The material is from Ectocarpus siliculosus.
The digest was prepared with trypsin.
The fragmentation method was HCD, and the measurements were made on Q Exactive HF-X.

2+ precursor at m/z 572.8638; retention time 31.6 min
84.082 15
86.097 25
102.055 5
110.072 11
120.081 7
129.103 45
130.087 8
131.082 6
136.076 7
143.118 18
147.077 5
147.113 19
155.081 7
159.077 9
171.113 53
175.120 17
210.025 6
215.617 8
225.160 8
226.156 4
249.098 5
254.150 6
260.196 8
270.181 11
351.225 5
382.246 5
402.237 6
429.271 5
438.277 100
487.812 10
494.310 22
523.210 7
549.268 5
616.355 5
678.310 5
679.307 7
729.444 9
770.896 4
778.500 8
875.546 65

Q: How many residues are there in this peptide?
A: Residues: 11.

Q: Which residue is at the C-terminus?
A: Lysine, K.

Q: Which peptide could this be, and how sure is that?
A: GIVPGVKPHLK
Est. probability: 0.99

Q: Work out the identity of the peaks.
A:
147.113  y1+
260.196  y2+
494.310  y4+
778.500  y7+
875.546  y8+
438.277  y8++
487.812  y9++
171.113  b2+
270.181  b3+
129.103  y1-H2O+
130.087  y1-NH3+
143.118  a2+
155.081  internal PG
226.156  internal KP
254.150  internal VPG
382.246  internal PGVK
616.355  internal PGVKPH
84.082  imm(K-NH3)
86.097  imm(L/I)
110.072  imm(H)

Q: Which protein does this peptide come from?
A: fructose-bisphosphate aldolase (FBA1, D7FPZ7), residues 156 to 166.

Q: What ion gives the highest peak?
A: m/z 438.277 is assigned as y8++, that is, the last 8 residues (PGVKPHLK), charge 2+.

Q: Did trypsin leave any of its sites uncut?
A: No site was missed.